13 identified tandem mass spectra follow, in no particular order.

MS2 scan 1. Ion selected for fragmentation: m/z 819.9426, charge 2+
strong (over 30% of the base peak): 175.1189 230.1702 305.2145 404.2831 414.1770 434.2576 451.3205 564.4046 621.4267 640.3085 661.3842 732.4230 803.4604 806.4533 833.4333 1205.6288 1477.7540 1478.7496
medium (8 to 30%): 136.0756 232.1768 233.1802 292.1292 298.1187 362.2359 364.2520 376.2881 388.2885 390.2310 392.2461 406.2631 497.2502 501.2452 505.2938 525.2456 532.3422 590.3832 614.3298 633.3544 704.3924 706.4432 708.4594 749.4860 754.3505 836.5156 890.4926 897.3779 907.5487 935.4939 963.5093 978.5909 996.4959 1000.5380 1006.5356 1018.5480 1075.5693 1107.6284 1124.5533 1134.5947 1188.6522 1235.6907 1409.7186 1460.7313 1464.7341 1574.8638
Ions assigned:
mz,ion
175.1189,y1 +R
806.4533,y6
935.4939,y7 +E
1006.5356,y8 +A
1134.5947,y9 +Q
1205.6288,y10 +A
434.2576,b1 +(+304.21)-E
505.2938,b2 +A
633.3544,b3 +Q
704.3924,b4 +A
833.4333,b5 +E
996.4959,b6 +Y
1124.5533,b7 +Q
406.2631,a1
136.0756,imm(Y)
305.2145,tag ion
Top hit: (+304.21)-EAQAEYQLQVR (99%)
Modified residues: a TMTpro tag on the N-terminus
Bond coverage: 8 of 10

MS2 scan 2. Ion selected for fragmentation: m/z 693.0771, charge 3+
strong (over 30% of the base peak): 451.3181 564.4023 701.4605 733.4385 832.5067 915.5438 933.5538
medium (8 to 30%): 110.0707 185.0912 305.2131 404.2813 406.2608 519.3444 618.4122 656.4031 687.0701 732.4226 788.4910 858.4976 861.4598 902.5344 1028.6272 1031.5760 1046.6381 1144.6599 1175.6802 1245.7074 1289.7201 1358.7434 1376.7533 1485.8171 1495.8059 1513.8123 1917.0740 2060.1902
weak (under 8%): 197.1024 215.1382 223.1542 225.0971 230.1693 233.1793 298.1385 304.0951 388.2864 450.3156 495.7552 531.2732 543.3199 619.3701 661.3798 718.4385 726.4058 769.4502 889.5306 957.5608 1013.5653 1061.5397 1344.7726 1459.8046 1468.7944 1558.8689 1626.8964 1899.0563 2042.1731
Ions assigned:
mz,ion
451.3181,y1 +K(+304.21)
564.4023,y2 +I
701.4605,y3 +H
788.4910,y4 +S
902.5344,y5 +N
1031.5760,y6 +E
1144.6599,y7 +L
1245.7074,y8 +T
1344.7726,y9 +V
1459.8046,y10 +D
1558.8689,y11 +V
406.2608,b1 +(+304.21)-T
519.3444,b2 +L
618.4122,b3 +V
733.4385,b4 +D
832.5067,b5 +V
933.5538,b6 +T
1046.6381,b7 +L
1175.6802,b8 +E
1289.7201,b9 +N
1376.7533,b10 +S
1513.8123,b11 +H
1626.8964,b12 +I
1013.5653,y6-18
915.5438,b6-18
1028.6272,b7-18
1358.7434,b10-18
1495.8059,b11-18
1485.8171,a11
687.0701,prec-18^3
197.1024,internal SH-28
215.1382,internal TL
225.0971,internal SH
110.0707,imm(H)
305.2131,tag ion
Top hit: (+304.21)-TLVDVTLENSHIK(+304.21) (99%)
Modified residues: a TMTpro tag on the N-terminus and a TMTpro tag on K13
Bond coverage: 12 of 12

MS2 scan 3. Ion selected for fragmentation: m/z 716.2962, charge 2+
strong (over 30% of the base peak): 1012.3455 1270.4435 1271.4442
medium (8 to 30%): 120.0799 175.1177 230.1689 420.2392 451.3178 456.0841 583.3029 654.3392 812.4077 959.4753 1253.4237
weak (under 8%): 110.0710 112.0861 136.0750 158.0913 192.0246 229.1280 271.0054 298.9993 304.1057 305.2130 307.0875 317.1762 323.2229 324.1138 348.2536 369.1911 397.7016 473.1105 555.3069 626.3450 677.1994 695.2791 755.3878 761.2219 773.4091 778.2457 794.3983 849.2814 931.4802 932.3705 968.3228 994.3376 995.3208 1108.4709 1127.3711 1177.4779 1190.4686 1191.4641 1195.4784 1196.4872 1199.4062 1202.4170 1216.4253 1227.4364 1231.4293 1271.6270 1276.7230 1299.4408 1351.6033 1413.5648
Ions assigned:
mz,ion
175.1177,y1 +R
324.1138,y2 +C[+45.9877]
473.1105,y3 +C[+45.9877]
677.1994,y5 +GF
778.2457,y6 +T
849.2814,y7 +A
1012.3455,y8 +Y
420.2392,b1 +[+304.2071]-D
583.3029,b2 +Y
654.3392,b3 +A
755.3878,b4 +T
812.4077,b5 +G
959.4753,b6 +F
1108.4709,b7 +C[+45.9877]
158.0913,y1-17
307.0875,y2-17
456.0841,y3-17
761.2219,y6-17
994.3376,y8-18
995.3208,y8-17
794.3983,b5-18
555.3069,a2
626.3450,a3
931.4802,a6
271.0054,internal C[+45.9877]C[+45.9877]-28
298.9993,internal C[+45.9877]C[+45.9877]
112.0861,imm(R-17)
120.0799,imm(F)
136.0750,imm(Y)
305.2130,tag ion
Top hit: [+304.2071]-DYATGFC[+45.9877]C[+45.9877]R (90%)

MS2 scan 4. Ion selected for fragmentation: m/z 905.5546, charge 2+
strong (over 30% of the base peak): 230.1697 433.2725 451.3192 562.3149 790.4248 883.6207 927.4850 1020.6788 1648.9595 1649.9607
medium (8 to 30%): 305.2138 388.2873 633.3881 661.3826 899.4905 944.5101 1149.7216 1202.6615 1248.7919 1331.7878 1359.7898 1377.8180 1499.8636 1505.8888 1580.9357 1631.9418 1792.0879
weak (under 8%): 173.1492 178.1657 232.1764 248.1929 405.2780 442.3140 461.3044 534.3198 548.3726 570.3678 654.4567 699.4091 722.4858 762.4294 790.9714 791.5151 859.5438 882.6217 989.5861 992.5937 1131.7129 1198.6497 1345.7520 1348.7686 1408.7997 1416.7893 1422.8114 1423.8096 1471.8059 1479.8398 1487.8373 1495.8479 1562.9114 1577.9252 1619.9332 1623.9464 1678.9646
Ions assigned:
mz,ion
451.3192,y1 +K(+304.21)
883.6207,y2 +K(+304.21)
1020.6788,y3 +H
1149.7216,y4 +E
1248.7919,y5 +V
433.2725,b1 +(+304.21)-Q
562.3149,b2 +E
661.3826,b3 +V
790.4248,b4 +E
927.4850,b5 +H
1359.7898,b6 +K(+304.21)
1131.7129,y4-18
405.2780,a1
534.3198,a2
633.3881,a3
762.4294,a4
899.4905,a5
1331.7878,a6
570.3678,internal HK(+304.21)
699.4091,internal EHK(+304.21)
305.2138,tag ion
Top hit: (+304.21)-QEVEHK(+304.21)K(+304.21) (99%)
Modified residues: a TMTpro tag on the N-terminus, a TMTpro tag on K6 and a TMTpro tag on K7
Bond coverage: 6 of 6

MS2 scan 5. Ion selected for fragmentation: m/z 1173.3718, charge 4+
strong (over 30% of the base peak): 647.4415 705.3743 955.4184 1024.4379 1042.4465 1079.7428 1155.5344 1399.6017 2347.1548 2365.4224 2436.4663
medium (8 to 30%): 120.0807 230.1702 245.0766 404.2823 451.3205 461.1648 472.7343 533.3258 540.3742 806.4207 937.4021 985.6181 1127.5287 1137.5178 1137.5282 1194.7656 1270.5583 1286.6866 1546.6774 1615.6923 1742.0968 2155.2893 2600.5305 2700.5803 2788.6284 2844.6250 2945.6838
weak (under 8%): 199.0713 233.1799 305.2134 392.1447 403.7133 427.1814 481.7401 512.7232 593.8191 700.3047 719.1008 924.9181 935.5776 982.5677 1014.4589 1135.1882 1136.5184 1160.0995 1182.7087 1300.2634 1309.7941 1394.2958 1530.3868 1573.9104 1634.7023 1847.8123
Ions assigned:
mz,ion
451.3205,y1 +K[+304.2071]
647.4415,y3 +PV
1079.7428,y4 +K[+304.2071]
540.3742,y4^2
1194.7656,y5 +D
1309.7941,y6 +D
1742.0968,y7 +K[+304.2071]
935.5776,y8^2 +Q
2155.2893,y11 +GEV
719.1008,y11^3
2365.4224,y13 +PI
2436.4663,y14 +A
1300.2634,y15^2 +Y
2700.5803,y16 +T
1394.2958,y17^2 +S
2844.6250,y18 +G
2945.6838,y19 +T
982.5677,y19^3
404.2823,b1 +[+304.2071]-V
533.3258,b2 +E
705.3743,b4 +GD
806.4207,b5 +T
955.4184,b6 +C[+45.9877]
1042.4465,b7 +S
1155.5344,b8 +L
937.4021,b6-18
1024.4379,b7-18
1137.5282,b8-18
1615.6923,b12-17
1014.4589,a7
120.0807,imm(F)
305.2134,tag ion
Top hit: [+304.2071]-VEGDTC[+45.9877]SLNEFSITGSTYAPIGEVQK[+304.2071]DDK[+304.2071]PVK[+304.2071] (90%)

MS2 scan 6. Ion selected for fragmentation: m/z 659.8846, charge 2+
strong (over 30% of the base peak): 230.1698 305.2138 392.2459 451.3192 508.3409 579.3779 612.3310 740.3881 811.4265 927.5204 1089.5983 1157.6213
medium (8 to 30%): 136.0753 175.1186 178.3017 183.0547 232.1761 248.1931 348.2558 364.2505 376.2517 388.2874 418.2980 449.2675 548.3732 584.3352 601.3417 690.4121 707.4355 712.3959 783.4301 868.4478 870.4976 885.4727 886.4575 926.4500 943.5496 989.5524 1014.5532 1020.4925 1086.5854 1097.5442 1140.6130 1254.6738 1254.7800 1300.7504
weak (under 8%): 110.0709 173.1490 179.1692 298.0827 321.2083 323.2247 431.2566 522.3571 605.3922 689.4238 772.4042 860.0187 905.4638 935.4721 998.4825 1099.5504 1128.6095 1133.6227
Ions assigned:
mz,ion
451.3192,y1 +K(+304.21)
508.3409,y2 +G
579.3779,y3 +A
707.4355,y4 +Q
870.4976,y5 +Y
927.5204,y6 +G
392.2459,b1 +(+304.21)-S
449.2675,b2 +G
612.3310,b3 +Y
740.3881,b4 +Q
811.4265,b5 +A
868.4478,b6 +G
689.4238,y4-18
690.4121,y4-17
431.2566,b2-18
364.2505,a1
584.3352,a3
712.3959,a4
783.4301,a5
136.0753,imm(Y)
305.2138,tag ion
Top hit: (+304.21)-SGYQAGK(+304.21) (99%)
Modified residues: a TMTpro tag on the N-terminus and a TMTpro tag on K7
Bond coverage: 6 of 6

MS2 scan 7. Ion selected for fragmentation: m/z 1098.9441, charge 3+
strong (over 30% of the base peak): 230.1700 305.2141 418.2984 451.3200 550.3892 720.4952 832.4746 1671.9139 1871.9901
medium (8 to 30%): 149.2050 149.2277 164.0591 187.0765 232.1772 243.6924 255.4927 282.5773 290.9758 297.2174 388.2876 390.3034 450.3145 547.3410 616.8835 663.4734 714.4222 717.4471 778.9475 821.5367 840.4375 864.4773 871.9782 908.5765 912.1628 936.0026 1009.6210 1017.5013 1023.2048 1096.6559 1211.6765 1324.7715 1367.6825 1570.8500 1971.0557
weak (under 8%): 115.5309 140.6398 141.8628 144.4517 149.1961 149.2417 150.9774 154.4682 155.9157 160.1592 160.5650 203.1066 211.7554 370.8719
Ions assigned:
mz,ion
451.3200,y1 +K(+304.21)
550.3892,y2 +V
663.4734,y3 +I
720.4952,y4 +G
821.5367,y5 +T
908.5765,y6 +S
1009.6210,y7 +T
1096.6559,y8 +S
1211.6765,y9 +D
1324.7715,y10 +L
418.2984,b1 +(+304.21)-L
547.3410,b2 +E
717.4471,b4 +GI
832.4746,b5 +D
714.4222,b7^2 +K(+304.21)Y
778.9475,b8^2 +E
1671.9139,b9 +D
871.9782,b10^2 +A
1871.9901,b11 +E
1971.0557,b12 +V
390.3034,a1
840.4375,internal DK(+304.21)YE
305.2141,tag ion
Top hit: (+304.21)-LEGIDK(+304.21)YEDAEVLDSTSTGIVK(+304.21) (99%)
Modified residues: a TMTpro tag on the N-terminus, a TMTpro tag on K6 and a TMTpro tag on K22
Bond coverage: 19 of 21

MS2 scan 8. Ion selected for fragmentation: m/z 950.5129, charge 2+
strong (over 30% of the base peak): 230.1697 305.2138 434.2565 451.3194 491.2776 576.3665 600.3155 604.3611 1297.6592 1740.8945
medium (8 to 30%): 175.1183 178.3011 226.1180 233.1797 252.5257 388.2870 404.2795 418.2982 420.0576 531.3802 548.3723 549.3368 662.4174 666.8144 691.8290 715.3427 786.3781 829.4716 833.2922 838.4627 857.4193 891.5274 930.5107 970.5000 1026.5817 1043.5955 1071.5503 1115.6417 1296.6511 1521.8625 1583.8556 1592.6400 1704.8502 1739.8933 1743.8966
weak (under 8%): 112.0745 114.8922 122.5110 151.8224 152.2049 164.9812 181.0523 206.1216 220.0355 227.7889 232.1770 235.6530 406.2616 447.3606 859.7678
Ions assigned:
mz,ion
451.3194,y1 +K[+304.2071]
600.3155,y2 +C[+45.9877]
715.3427,y3 +D
786.3781,y4 +A
857.4193,y5 +A
970.5000,y6 +I
1071.5503,y7 +T
1296.6511,y9 +PQ
434.2565,b1 +[+304.2071]-E
491.2776,b2 +G
604.3611,b3 +L
829.4716,b5 +PQ
930.5107,b6 +T
1043.5955,b7 +I
1026.5817,b7-17
406.2616,a1
576.3665,a3
226.1180,internal PQ
305.2138,tag ion
Top hit: [+304.2071]-EGLPQTIAADC[+45.9877]K[+304.2071] (90%)

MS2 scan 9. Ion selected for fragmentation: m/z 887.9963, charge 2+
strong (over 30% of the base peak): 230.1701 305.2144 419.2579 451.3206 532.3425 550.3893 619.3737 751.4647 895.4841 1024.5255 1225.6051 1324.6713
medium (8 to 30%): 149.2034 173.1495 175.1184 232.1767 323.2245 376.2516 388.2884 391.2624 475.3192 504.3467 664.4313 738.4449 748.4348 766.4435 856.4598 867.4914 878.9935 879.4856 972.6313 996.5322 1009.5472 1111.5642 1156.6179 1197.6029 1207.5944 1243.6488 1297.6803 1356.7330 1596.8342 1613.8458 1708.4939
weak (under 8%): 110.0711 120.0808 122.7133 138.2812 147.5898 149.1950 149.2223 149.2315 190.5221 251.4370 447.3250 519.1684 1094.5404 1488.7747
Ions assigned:
mz,ion
451.3206,y1 +K(+304.21)
550.3893,y2 +V
664.4313,y3 +N
751.4647,y4 +S
1009.5472,y6 +EE
1156.6179,y7 +F
1243.6488,y8 +S
1356.7330,y9 +L
419.2579,b1 +(+304.21)-N
532.3425,b2 +L
619.3737,b3 +S
766.4435,b4 +F
895.4841,b5 +E
1024.5255,b6 +E
1111.5642,b7 +S
1225.6051,b8 +N
1324.6713,b9 +V
748.4348,b4-18
1094.5404,b7-17
1207.5944,b8-18
391.2624,a1
504.3467,a2
738.4449,a4
867.4914,a5
996.5322,a6
1197.6029,a8
878.9935,prec-18^2
879.4856,prec-17^2
120.0808,imm(F)
305.2144,tag ion
Top hit: (+304.21)-NLSFEESNVK(+304.21) (99%)
Modified residues: a TMTpro tag on the N-terminus and a TMTpro tag on K10
Bond coverage: 9 of 9

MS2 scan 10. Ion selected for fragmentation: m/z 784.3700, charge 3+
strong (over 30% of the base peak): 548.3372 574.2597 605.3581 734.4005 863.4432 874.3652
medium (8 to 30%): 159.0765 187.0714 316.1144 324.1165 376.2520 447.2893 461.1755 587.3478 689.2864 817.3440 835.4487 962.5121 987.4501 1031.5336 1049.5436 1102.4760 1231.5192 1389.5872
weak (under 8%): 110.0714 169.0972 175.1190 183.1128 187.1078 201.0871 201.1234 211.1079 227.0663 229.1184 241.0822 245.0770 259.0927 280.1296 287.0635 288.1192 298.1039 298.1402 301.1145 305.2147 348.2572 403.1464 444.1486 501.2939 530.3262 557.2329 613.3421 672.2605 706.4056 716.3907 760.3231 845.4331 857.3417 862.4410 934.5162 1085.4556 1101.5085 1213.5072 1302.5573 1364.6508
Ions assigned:
mz,ion
175.1190,y1 +R
324.1165,y2 +C[+45.9877]
461.1755,y3 +H
574.2597,y4 +L
689.2864,y5 +D
760.3231,y6 +A
817.3440,y7 +G
874.3652,y8 +G
987.4501,y9 +L
1102.4760,y10 +D
1231.5192,y11 +E
1302.5573,y12 +A
1389.5872,y13 +S
376.2520,b1 +[+304.2071]-A
447.2893,b2 +A
548.3372,b3 +T
605.3581,b4 +G
734.4005,b5 +E
863.4432,b6 +E
962.5121,b7 +V
1049.5436,b8 +S
1364.6508,b11 +AED
444.1486,y3-17
557.2329,y4-17
672.2605,y5-17
857.3417,y8-17
1085.4556,y10-17
1213.5072,y11-18
530.3262,b3-18
587.3478,b4-18
716.3907,b5-18
845.4331,b6-18
1031.5336,b8-18
348.2572,a1
706.4056,a5
835.4487,a6
934.5162,a7
159.0765,internal TG
169.0972,internal VS-18
187.0714,internal GE
187.1078,internal VS
201.0871,internal AE
201.1234,internal EV-28
211.1079,internal EV-18
227.0663,internal ED-18
229.1184,internal EV
241.0822,internal EE-18
245.0770,internal ED
259.0927,internal EE
287.0635,internal HC[+45.9877]
288.1192,internal TGE
298.1039,internal GEE-18
301.1145,internal GGAD
316.1144,internal GEE
403.1464,internal SAED
110.0714,imm(H)
305.2147,tag ion
Top hit: [+304.2071]-AATGEEVSAEDLGGADLHC[+45.9877]R (90%)

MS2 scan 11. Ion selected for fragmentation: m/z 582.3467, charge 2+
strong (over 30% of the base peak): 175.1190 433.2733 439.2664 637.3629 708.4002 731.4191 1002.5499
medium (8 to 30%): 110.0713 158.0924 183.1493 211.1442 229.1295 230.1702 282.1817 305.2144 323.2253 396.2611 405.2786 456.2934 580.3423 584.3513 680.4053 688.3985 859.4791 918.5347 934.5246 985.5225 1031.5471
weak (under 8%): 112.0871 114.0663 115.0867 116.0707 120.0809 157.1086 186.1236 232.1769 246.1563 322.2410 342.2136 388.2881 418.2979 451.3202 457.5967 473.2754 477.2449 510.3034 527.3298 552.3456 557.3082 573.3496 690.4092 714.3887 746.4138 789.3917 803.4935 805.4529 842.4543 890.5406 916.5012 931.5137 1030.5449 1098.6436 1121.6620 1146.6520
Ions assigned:
mz,ion
175.1190,y1 +R
246.1563,y2 +A
456.2934,y4 +PL
527.3298,y5 +A
584.3513,y6 +G
731.4191,y7 +F
433.2733,b1 +(+304.21)-Q
580.3423,b2 +F
637.3629,b3 +G
708.4002,b4 +A
805.4529,b5 +P
918.5347,b6 +L
157.1086,y1-18
158.0924,y1-17
229.1295,y2-17
342.2136,y3-17
439.2664,y4-17
510.3034,y5-17
714.3887,y7-17
405.2786,a1
552.3456,a2
680.4053,a4
890.5406,a6
183.1493,internal PL-28
211.1442,internal PL
282.1817,internal APL
112.0871,imm(R-17)
120.0809,imm(F)
305.2144,tag ion
Top hit: (+304.21)-QFGAPLAR (99%)
Modified residues: a TMTpro tag on the N-terminus
Bond coverage: 7 of 7

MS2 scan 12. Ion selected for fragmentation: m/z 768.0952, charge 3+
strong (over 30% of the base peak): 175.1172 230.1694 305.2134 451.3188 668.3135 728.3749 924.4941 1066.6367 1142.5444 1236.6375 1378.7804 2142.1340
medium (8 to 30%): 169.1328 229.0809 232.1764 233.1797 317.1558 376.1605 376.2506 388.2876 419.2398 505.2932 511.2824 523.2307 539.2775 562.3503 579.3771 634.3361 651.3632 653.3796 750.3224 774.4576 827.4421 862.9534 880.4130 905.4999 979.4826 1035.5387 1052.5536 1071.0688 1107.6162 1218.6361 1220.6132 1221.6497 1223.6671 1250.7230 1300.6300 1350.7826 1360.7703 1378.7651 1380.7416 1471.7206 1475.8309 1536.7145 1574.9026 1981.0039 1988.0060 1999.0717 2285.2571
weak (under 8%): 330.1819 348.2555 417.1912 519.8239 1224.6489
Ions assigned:
mz,ion
451.3188,y1 +K[+304.2071]
579.3771,y2 +Q
728.3749,y3 +C[+45.9877]
827.4421,y4 +V
924.4941,y5 +P
1052.5536,y6 +Q
1236.6375,y8 +PS
376.2506,b1 +[+304.2071]-A
505.2932,b2 +E
634.3361,b3 +E
1066.6367,b4 +K[+304.2071]
1250.7230,b6 +PS
1378.7804,b7 +Q
1475.8309,b8 +P
1574.9026,b9 +V
562.3503,y2-17
1218.6361,y8-18
1360.7703,b7-18
348.2555,a1
1350.7826,a7
305.2134,tag ion
Top hit: [+304.2071]-AEEK[+304.2071]PSQPVC[+45.9877]QK[+304.2071] (90%)

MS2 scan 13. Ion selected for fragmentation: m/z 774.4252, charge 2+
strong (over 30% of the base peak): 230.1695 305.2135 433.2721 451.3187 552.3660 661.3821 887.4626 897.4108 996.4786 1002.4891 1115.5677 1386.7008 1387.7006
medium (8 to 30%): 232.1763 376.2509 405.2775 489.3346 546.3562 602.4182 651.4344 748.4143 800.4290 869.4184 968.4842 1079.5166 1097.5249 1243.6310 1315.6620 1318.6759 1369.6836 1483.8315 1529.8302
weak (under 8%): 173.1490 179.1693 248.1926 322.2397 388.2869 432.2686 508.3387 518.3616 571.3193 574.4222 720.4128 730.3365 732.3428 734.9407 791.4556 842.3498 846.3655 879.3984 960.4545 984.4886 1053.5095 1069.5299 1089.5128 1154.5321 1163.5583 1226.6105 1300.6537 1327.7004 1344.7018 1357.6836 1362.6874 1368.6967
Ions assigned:
mz,ion
451.3187,y1 +K[+304.2071]
552.3660,y2 +T
651.4344,y3 +V
800.4290,y4 +C[+45.9877]
887.4626,y5 +S
1002.4891,y6 +D
1115.5677,y7 +L
433.2721,b1 +[+304.2071]-Q
546.3562,b2 +L
661.3821,b3 +D
748.4143,b4 +S
897.4108,b5 +C[+45.9877]
996.4786,b6 +V
1097.5249,b7 +T
879.3984,b5-18
1079.5166,b7-18
405.2775,a1
518.3616,a2
869.4184,a5
968.4842,a6
1069.5299,a7
305.2135,tag ion
Top hit: [+304.2071]-QLDSC[+45.9877]VTK[+304.2071] (90%)

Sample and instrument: The sample derives from Mus musculus. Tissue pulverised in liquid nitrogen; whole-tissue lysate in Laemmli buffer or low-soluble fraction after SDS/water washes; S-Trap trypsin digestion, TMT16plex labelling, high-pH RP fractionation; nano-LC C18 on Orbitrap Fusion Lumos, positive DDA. Protease for the digest: trypsin. Spectra from Orbitrap Fusion Lumos.